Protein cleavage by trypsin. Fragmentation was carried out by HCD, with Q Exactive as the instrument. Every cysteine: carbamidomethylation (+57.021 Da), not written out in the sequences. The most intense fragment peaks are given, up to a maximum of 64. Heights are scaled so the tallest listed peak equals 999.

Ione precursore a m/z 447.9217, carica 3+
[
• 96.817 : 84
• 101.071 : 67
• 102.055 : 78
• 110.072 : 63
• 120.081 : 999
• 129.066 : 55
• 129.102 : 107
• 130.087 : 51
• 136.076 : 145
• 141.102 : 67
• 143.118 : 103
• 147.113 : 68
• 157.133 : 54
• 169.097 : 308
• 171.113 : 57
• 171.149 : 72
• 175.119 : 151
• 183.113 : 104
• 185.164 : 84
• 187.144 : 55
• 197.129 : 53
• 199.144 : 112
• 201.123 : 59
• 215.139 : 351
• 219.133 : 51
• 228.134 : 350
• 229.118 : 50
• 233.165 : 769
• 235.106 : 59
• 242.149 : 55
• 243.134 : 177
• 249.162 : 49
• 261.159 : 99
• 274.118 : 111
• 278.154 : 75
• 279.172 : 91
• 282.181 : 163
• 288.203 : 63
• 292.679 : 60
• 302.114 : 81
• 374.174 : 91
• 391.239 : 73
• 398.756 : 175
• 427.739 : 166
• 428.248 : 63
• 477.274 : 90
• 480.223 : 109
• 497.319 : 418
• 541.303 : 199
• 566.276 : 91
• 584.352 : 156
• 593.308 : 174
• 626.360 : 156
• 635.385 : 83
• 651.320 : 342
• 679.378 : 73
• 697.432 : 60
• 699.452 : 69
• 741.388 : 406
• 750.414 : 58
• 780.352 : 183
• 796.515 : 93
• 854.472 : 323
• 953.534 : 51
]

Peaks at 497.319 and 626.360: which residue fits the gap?
Gap 129.041: glutamate (E), residue mass 129.043.

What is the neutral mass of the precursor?
1340.743 Da [(m/z − 1.00728) × 3].

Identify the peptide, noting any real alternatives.
1. FIGAVLDEPRPK - 99%

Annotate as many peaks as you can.
120.081 is imm(F), 233.165 is a2, 497.319 is y4, 741.388 is y6, 228.134 is int GAV, 854.472 is y7, 541.303 is y10++, 427.739 is y7++, 626.360 is y5, 129.102 is y1-H2O, 143.118 is int IG-CO, 261.159 is b2, 477.274 is y8++, 102.055 is imm(E), 147.113 is y1, 101.071 is int GA-CO, 201.123 is int LD-CO, 171.113 is int IG, 242.149 is int IGA, 129.066 is int GA, 130.087 is y1-NH3, 953.534 is y8, 229.118 is int LD, 249.162 is y4++

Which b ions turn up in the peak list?
b2.

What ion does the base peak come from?
Identity of m/z 120.081: imm(F) - the immonium ion of phenylalanine.